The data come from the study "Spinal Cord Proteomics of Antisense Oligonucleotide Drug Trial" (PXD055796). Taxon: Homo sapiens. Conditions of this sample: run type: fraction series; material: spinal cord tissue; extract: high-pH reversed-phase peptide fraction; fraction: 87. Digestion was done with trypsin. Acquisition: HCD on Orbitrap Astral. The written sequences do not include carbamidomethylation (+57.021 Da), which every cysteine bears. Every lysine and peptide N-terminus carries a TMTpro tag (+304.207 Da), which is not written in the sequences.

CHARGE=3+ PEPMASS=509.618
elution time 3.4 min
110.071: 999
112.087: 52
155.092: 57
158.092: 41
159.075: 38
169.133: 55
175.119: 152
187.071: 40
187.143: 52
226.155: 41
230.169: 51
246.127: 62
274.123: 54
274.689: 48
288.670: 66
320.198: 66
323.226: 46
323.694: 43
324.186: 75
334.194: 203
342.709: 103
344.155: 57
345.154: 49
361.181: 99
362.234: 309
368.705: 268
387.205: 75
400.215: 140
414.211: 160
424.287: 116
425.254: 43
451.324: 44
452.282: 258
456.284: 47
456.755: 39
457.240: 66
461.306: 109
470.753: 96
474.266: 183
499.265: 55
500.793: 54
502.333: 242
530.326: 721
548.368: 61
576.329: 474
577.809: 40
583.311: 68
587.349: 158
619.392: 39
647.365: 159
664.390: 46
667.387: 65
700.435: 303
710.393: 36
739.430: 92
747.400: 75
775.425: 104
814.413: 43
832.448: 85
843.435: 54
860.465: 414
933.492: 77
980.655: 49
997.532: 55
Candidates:
#1 GPAHCLLLGER	99%
Modified residues: only the fixed ones
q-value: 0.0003
Protein: Nicotinate-nucleotide pyrophosphorylase [carboxylating] (QPRT, Q15274)
Protein positions: 92-102
Measured neutral mass: 1525.832 Da
Residues the ladder does not order: P2-A3, G9-E10
Ions assigned: 110.07 (immonium H), 530.33 (b3), 860.47 (y7), 362.23 (b1), 700.44 (y6), 502.33 (a3), 334.19 (b4++), 474.27 (y4), 414.21 (b5++), 587.35 (y5), 175.12 (y1), 361.18 (y3), 470.75 (b6++), 387.21 (internal CLL), 583.31 (y10++), 457.24 (y4-NH3), 667.39 (b4), 246.13 (internal CL-CO), 344.16 (y3-NH3), 499.27 (y8++), 997.53 (y8), 843.44 (y7-NH3), 274.12 (internal CL), 112.09 (immonium R-NH3), 158.09 (y1-NH3), 187.07 (internal GE), 159.08 (internal GE-CO)